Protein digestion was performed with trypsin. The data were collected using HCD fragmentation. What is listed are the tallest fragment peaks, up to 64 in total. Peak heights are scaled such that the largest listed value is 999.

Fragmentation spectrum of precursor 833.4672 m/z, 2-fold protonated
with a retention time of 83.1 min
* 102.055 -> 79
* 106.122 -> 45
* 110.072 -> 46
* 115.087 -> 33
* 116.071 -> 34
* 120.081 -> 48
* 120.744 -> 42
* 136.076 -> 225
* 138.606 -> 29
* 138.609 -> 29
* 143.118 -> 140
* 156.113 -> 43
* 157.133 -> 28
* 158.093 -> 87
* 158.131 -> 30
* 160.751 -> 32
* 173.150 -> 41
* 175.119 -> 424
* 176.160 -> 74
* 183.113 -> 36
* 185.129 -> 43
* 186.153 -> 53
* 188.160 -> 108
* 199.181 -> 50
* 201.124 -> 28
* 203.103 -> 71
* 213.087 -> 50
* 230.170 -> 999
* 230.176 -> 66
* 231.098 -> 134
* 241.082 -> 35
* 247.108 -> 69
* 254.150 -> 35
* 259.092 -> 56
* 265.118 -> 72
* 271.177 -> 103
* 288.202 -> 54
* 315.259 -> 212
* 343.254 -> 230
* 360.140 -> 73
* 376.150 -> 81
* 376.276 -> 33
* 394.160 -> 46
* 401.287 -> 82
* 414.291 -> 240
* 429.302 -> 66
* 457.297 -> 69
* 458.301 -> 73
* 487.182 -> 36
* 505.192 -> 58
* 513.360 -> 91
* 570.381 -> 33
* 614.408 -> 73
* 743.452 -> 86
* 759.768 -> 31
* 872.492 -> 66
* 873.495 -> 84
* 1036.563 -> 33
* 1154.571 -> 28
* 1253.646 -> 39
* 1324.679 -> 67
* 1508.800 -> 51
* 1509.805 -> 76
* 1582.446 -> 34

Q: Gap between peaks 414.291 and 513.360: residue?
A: The gap is 99.069, which matches valine (V), residue mass 99.068.

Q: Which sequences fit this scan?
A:
  (tmt)-IAVTEEYTELIR (confidence 0.99)

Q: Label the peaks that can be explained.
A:
ion	m/z
imm E	102.06
imm Y	136.08
y1-NH3	158.09
y1	175.12
intact tag	230.17
y2-NH3	271.18
y2	288.20
a1	315.26
b1	343.25
TEE internal	360.14
EYT-H2O internal	376.15
EYT internal	394.16
y3	401.29
b2	414.29
b3	513.36
b4	614.41
b5	743.45
b6	872.49